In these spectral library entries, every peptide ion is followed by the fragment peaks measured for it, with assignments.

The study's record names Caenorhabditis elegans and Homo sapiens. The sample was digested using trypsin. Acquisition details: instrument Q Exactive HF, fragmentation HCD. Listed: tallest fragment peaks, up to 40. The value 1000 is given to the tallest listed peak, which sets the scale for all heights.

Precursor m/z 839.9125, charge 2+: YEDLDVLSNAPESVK
120.081; 86 | 129.103; 118 "y1-18"
136.076; 1000 "immonium Y" | 141.102; 128 "int AP-28"
147.113; 180 "y1" | 169.097; 268 "int AP"
175.119; 80 | 201.123; 113 "int LS"
217.134; 188 | 227.104; 80 "int PE"
229.118; 134 "int DL" | 240.135; 150
245.129; 288 | 265.118; 542 "a2"
282.181; 99 | 293.113; 453 "b2"
311.170; 175 | 316.166; 615
328.188; 79 "int LDV" | 333.215; 177 "y3"
344.145; 244 "int DLD" | 382.209; 162
386.243; 163 | 387.200; 516
408.140; 696 "b3" | 443.213; 92 "int DLDV"
453.248; 135 | 458.234; 90
559.309; 670 "y5" | 630.348; 177 "y6"
636.251; 155 "b5" | 744.393; 121 "y7"
768.447; 115 | 831.422; 453 "y8"
944.506; 441 "y9" | 1043.575; 125 "y10"
1158.599; 203 "y11" | 1220.693; 141
1221.692; 178 | 1386.706; 86 "y13"
Reliability: almost certain

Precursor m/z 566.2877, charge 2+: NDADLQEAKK
84.081; 318 "immonium K-17" | 86.097; 301 "immonium L/I"
87.056; 365 "a1" | 88.040; 269 "immonium D"
101.071; 222 "immonium Q" | 110.072; 261
129.102; 869 "y1-18" | 130.087; 341 "y1-17"
136.076; 219 | 147.113; 684 "y1"
159.077; 151 | 175.119; 167
184.072; 338 | 185.056; 234
200.104; 184 | 202.083; 478 "a2"
203.066; 155 | 204.135; 417
230.077; 1000 "b2" | 244.166; 189
260.087; 220 | 275.208; 223 "y2"
284.087; 141 "b3-17" | 301.115; 268 "b3"
346.245; 211 "y3" | 367.198; 374
392.237; 142 | 465.261; 172
466.279; 264 | 475.289; 242 "y4"
509.267; 142 "y9^2" | 548.285; 315
549.268; 705 | 557.263; 139
586.320; 148 "y5-17" | 603.350; 196 "y5"
716.431; 336 "y6" | 801.459; 236
831.459; 505 "y7" | 902.494; 385 "y8"
Reliability: almost certain

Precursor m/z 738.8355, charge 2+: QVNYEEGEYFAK
102.055; 166 "immonium E" | 110.072; 580
120.081; 401 "immonium F" | 129.102; 645 "y1-18"
130.087; 374 "y1-17" | 136.076; 749 "immonium Y"
143.118; 132 | 147.113; 653 "y1"
175.119; 326 | 182.129; 409
183.113; 908 | 187.071; 235 "int EG"
200.140; 1000 "a2" | 201.123; 157 "y2-17"
210.124; 218 "b2-18" | 211.108; 237 "b2-17"
218.150; 548 "y2" | 226.118; 143
228.134; 258 "b2" | 250.118; 149 "int NY-28"
278.114; 133 "int NY" | 324.165; 144 "b3-18"
325.150; 512 "b3-17" | 337.224; 148
365.219; 456 "y3" | 396.224; 133
493.279; 247 | 528.281; 281 "y4"
592.353; 177 | 610.356; 246
641.400; 364 | 714.348; 243 "y6"
717.407; 209 | 720.426; 136
729.833; 153 "prec-18^2" | 843.392; 320 "y7"
931.379; 140 "b8-18" | 972.436; 243 "y8"
1135.487; 141 "y9" | 1249.538; 232 "y10"
Reliability: almost certain

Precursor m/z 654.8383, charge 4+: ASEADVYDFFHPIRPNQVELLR
183.077; 41 | 187.108; 160 "int DV-28"
189.087; 104 "int SE-28" | 199.071; 92 "int SE-18"
215.103; 61 "int DV" | 217.082; 134 "int SE"
235.143; 42 | 270.108; 177 "b3-18"
279.097; 68 "int YD" | 286.139; 69 "int ADV"
288.119; 85 "b3" | 298.103; 102 "int EAD-18"
316.113; 75 "int EAD" | 369.178; 64
378.167; 39 "int DVY" | 401.287; 56 "y3"
426.166; 45 "int YDF" | 491.289; 76 "y12^3"
562.830; 46 "y9^2" | 589.333; 46 "y14^3"
627.675; 58 "y15^3" | 659.388; 50 "y11-17^2"
667.899; 1000 "y11^2" | 682.031; 151 "y16^3"
682.375; 120 | 682.699; 62
715.050; 55 "y17^3" | 727.919; 52 "y12-17^2"
736.429; 416 "y12^2" | 753.395; 39 "y18^3"
809.963; 258 "y13^2" | 883.498; 330 "y14^2"
941.012; 373 "y15^2" | 968.555; 85 "y8"
1014.035; 40 "y16-17^2" | 1022.542; 370 "y16^2"
1072.082; 47 "y17^2" | 1129.601; 44
1130.082; 53 | 1317.766; 67 "y11-17"
Reliability: almost certain